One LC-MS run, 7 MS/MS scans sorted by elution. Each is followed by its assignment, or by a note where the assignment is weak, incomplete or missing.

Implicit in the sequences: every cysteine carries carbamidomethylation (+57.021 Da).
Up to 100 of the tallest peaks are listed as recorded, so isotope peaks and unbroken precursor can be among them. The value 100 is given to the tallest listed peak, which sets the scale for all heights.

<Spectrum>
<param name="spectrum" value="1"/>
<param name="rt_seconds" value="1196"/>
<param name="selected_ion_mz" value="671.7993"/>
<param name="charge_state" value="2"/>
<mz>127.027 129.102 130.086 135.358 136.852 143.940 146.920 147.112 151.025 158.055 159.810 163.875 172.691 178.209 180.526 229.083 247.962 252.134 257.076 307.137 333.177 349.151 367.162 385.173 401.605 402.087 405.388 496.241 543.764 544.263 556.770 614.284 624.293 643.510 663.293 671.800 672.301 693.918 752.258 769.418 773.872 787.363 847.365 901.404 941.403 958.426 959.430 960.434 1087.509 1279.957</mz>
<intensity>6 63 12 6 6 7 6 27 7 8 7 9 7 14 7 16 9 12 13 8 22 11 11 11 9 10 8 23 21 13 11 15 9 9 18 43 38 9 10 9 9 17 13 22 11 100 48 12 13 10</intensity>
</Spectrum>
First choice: [Delta:H(2)C(2)]-DDKGNYQYGEK, likely, 75%
Neutral mass: 1341.584 Da
Ion assignments: [(129.10, "y1-H2O"), (130.09, "y1-NH3"), (147.11, "y1"), (229.08, "a2"), (257.08, "b2"), (333.18, "y3"), (349.15, "int QYG"), (367.16, "b3-H2O"), (385.17, "b3"), (496.24, "y4"), (543.76, "y9²⁺"), (544.26, "y9²⁺ 13C"), (624.29, "y5"), (663.29, "precursor-NH3²⁺"), (671.80, "precursor²⁺"), (672.30, "precursor²⁺ 13C"), (787.36, "y6"), (847.37, "b7"), (901.40, "y7"), (941.40, "y8-NH3"), (958.43, "y8"), (959.43, "y8 13C"), (960.43, "y8 13C2")]

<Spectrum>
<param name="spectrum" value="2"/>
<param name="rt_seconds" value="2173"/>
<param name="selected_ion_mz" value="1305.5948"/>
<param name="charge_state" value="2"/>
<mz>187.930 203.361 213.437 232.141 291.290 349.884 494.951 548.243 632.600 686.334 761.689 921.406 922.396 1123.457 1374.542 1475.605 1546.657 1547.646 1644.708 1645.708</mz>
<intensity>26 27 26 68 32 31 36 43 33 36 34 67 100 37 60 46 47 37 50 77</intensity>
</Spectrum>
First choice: YVDSVTSTIVATSYSN[Deamidated]GTTNNSDGR, possible, 50% or YVDSVTSTIVATSYSNGTTN[Deamidated]NSDGR, unlikely, 10%
Neutral mass: 2609.175 Da
Ion assignments under the best match: [(232.14, "y2"), (548.24, "y5"), (921.41, "y9"), (1123.46, "y11"), (1644.71, "y16"), (1645.71, "y16 13C")]

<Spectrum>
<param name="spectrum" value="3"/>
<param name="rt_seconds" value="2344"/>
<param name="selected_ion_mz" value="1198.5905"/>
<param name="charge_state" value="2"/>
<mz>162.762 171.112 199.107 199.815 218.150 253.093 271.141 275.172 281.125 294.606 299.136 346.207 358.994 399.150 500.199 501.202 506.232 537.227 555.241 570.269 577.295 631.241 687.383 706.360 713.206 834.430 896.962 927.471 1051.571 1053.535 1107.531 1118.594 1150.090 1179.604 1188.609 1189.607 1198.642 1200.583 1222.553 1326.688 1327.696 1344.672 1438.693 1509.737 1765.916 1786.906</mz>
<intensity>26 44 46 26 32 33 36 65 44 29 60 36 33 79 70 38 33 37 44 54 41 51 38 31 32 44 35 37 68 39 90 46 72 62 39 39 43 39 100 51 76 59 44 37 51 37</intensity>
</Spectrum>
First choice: TPEGDMPIEVFGAHNLNNLAGAK selected as M+1, probable, 90%
Share of listed intensity explained: 35%; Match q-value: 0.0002; Neutral mass: 2395.166 Da (M+1 peak)
Ion assignments: [(171.11, "a2"), (199.11, "b2"), (218.15, "y2"), (275.17, "y3"), (346.21, "y4"), (399.15, "int PEGD"), (500.20, "b5"), (501.20, "b5 13C"), (631.24, "b6"), (687.38, "y7"), (1051.57, "y10"), (1179.60, "y12"), (1326.69, "y13"), (1327.70, "y13 13C")]

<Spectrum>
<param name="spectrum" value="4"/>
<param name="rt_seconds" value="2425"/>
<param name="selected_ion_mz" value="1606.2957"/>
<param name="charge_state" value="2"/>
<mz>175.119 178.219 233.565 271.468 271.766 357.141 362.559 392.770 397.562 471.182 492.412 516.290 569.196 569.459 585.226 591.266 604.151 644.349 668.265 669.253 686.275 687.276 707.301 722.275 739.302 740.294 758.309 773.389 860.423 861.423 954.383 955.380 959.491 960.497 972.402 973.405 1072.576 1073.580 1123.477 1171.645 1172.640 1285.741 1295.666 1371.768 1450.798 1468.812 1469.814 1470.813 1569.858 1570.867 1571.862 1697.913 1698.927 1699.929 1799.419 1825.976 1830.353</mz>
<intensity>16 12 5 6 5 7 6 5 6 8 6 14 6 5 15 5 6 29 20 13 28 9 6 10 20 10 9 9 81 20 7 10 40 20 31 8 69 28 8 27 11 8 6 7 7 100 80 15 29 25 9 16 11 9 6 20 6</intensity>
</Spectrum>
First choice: [Delta:H(2)C(2)]-DSQNNTANTSVEVQQTPSLVIVSEQQNVR, probable, 90%
Share of listed intensity explained: 86%; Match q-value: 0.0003; Neutral mass: 3210.577 Da
Ion assignments: [(175.12, "y1"), (357.14, "b3"), (471.18, "b4"), (516.29, "y4"), (585.23, "b5"), (644.35, "y5"), (668.27, "b6-H2O"), (669.25, "b6-NH3"), (686.28, "b6"), (687.28, "b6 13C"), (739.30, "b7-H2O"), (773.39, "y6"), (860.42, "y7"), (861.42, "y7 13C"), (954.38, "b9-H2O"), (955.38, "b9-NH3"), (959.49, "y8"), (960.50, "y8 13C"), (972.40, "b9"), (973.41, "b9 13C"), (1072.58, "y9"), (1073.58, "y9 13C"), (1171.65, "y10"), (1172.64, "y10 13C"), (1371.77, "y12"), (1450.80, "y13-H2O"), (1468.81, "y13"), (1469.81, "y13 13C"), (1470.81, "y13 13C2"), (1569.86, "y14"), (1570.87, "y14 13C"), (1571.86, "y14 13C2"), (1697.91, "y15"), (1698.93, "y15 13C"), (1699.93, "y15 13C2"), (1825.98, "y16")]

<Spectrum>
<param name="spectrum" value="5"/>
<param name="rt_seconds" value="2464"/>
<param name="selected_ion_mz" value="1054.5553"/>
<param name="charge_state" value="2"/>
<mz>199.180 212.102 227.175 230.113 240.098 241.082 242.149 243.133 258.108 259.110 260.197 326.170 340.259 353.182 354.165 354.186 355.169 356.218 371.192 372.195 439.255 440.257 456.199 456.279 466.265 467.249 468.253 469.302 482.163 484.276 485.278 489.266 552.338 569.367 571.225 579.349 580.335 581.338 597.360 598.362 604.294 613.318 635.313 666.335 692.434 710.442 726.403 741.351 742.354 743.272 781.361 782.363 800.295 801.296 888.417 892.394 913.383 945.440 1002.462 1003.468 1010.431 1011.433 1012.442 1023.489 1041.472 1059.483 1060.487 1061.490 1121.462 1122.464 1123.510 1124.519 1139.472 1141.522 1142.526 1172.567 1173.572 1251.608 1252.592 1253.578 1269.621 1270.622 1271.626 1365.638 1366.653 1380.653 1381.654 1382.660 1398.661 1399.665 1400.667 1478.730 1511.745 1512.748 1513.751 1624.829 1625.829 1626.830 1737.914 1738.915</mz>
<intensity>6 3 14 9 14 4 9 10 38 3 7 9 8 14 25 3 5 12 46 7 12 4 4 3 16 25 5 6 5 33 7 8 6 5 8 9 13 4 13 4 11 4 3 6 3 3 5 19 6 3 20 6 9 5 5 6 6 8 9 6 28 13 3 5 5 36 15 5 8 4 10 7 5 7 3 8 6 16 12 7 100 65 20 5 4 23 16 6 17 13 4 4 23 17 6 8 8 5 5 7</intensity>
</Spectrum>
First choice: QEILLLEPIGGGFHN[Deamidated]GGDLK, confident, 99%
Share of listed intensity explained: 79%; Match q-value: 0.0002; Neutral mass: 2107.096 Da
Ion assignments: [(199.18, "int IL-CO"), (227.18, "int IL"), (230.11, "a2"), (240.10, "b2-H2O"), (241.08, "b2-NH3"), (243.13, "int EI"), (258.11, "b2"), (259.11, "b2 13C"), (260.20, "y2"), (340.26, "int ILL"), (353.18, "b3-H2O"), (354.17, "b3-NH3"), (354.19, "b3-H2O 13C"), (355.17, "b3-NH3 13C"), (356.22, "int EIL"), (371.19, "b3"), (372.20, "b3 13C"), (456.28, "a4"), (466.27, "b4-H2O"), (467.25, "b4-NH3"), (468.25, "b4-NH3 13C"), (469.30, "int EILL"), (484.28, "b4"), (485.28, "b4 13C"), (489.27, "y5"), (569.37, "a5"), (579.35, "b5-H2O"), (580.34, "b5-NH3"), (581.34, "b5-NH3 13C"), (597.36, "b5"), (598.36, "b5 13C"), (604.29, "y6"), (635.31, "y13²⁺"), (692.43, "b6-H2O"), (710.44, "b6"), (741.35, "y7"), (742.35, "y7 13C"), (888.42, "y8"), (945.44, "y9"), (1002.46, "y10"), (1003.47, "y10 13C"), (1041.47, "y11-H2O"), (1059.48, "y11"), (1060.49, "y11 13C"), (1061.49, "y11 13C2"), (1172.57, "y12"), (1173.57, "y12 13C"), (1251.61, "y13-H2O"), (1252.59, "y13-NH3"), (1269.62, "y13"), (1270.62, "y13 13C"), (1271.63, "y13 13C2"), (1380.65, "y14-H2O"), (1381.65, "y14-H2O 13C"), (1382.66, "y14-H2O 13C2"), (1398.66, "y14"), (1399.67, "y14 13C"), (1400.67, "y14 13C2"), (1511.75, "y15"), (1512.75, "y15 13C"), (1513.75, "y15 13C2"), (1624.83, "y16"), (1625.83, "y16 13C"), (1626.83, "y16 13C2"), (1737.91, "y17"), (1738.92, "y17 13C")]

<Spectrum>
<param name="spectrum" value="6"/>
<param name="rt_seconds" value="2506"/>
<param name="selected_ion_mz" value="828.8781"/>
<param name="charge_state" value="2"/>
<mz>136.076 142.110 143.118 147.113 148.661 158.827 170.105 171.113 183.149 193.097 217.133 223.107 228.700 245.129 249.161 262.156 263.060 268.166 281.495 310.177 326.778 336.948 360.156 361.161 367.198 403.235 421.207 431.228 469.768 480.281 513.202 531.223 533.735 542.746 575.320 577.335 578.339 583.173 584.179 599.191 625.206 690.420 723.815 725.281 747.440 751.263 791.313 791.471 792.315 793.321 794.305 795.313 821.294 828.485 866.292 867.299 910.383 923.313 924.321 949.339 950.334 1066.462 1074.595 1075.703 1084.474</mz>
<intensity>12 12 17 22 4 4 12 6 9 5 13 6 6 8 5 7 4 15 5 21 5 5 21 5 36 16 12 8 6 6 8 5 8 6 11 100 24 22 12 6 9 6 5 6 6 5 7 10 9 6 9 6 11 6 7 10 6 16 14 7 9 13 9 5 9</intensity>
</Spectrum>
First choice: AVPFDPADTIPLGYK and an iron(III) ion in place of three protons (+52.911 Da), position not fixed by the fragments, probable, 90%
Neutral mass: 1655.742 Da
Ion assignments: [(136.08, "imm Y"), (143.12, "a2"), (147.11, "y1"), (171.11, "b2"), (217.13, "int PF-CO"), (245.13, "int PF"), (268.17, "b3"), (310.18, "y2"), (367.20, "y3"), (431.23, "int PLGY"), (480.28, "y4"), (577.34, "y5"), (578.34, "y5 13C"), (583.17, "b5"), (584.18, "b5 13C"), (690.42, "y6"), (751.26, "b7"), (791.47, "y7"), (866.29, "b8")]

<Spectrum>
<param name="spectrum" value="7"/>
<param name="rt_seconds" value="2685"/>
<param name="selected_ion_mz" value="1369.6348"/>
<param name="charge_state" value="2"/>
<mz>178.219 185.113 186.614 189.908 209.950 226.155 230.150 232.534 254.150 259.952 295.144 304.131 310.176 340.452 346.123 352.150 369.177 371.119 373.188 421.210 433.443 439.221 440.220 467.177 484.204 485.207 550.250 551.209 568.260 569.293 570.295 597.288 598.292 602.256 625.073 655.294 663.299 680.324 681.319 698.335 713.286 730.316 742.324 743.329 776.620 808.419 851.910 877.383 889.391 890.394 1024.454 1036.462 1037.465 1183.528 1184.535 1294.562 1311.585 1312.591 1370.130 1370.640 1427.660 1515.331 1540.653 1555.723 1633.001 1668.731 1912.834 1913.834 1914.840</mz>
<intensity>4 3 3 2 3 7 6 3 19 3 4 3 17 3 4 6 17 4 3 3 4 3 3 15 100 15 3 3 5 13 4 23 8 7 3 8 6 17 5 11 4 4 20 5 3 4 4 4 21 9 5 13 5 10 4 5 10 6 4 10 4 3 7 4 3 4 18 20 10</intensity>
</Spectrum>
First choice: [Delta:H(2)C(2)]-LNDDLTKPFQNDQFFFSSEEYK, probable, 90%
Share of listed intensity explained: 84%; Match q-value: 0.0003; Neutral mass: 2737.255 Da
Ion assignments: [(226.16, "a2"), (230.15, "int TK"), (254.15, "b2"), (295.14, "int FF"), (310.18, "y2"), (346.12, "int SEE"), (352.15, "b3-NH3"), (369.18, "b3"), (373.19, "int PFQ"), (421.21, "y3-H2O"), (439.22, "y3"), (467.18, "b4-NH3"), (484.20, "b4"), (485.21, "b4 13C"), (550.25, "y4-H2O"), (568.26, "y4"), (569.29, "a5"), (570.30, "a5 13C"), (597.29, "b5"), (598.29, "b5 13C"), (602.26, "int PFQND"), (655.29, "y5"), (680.32, "b6-H2O"), (698.34, "b6"), (730.32, "int PFQNDQ"), (742.32, "y6"), (743.33, "y6 13C"), (808.42, "b7-H2O"), (851.91, "b14²⁺"), (889.39, "y7"), (890.39, "y7 13C"), (1036.46, "y8"), (1037.47, "y8 13C"), (1183.53, "y9"), (1184.54, "y9 13C"), (1294.56, "y10-NH3"), (1311.59, "y10"), (1312.59, "y10 13C"), (1540.65, "y12"), (1555.72, "b13"), (1668.73, "y13"), (1912.83, "y15"), (1913.83, "y15 13C"), (1914.84, "y15 13C2")]

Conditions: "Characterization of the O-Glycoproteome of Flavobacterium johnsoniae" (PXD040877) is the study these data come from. This sample is of Flavobacterium johnsoniae UW101 origin. Recorded for this sample: strain: UW101; extract: SDS-PAGE gel bands, trypsin digest. The peptides come from proteins digested with trypsin. Measured on Orbitrap Fusion Lumos.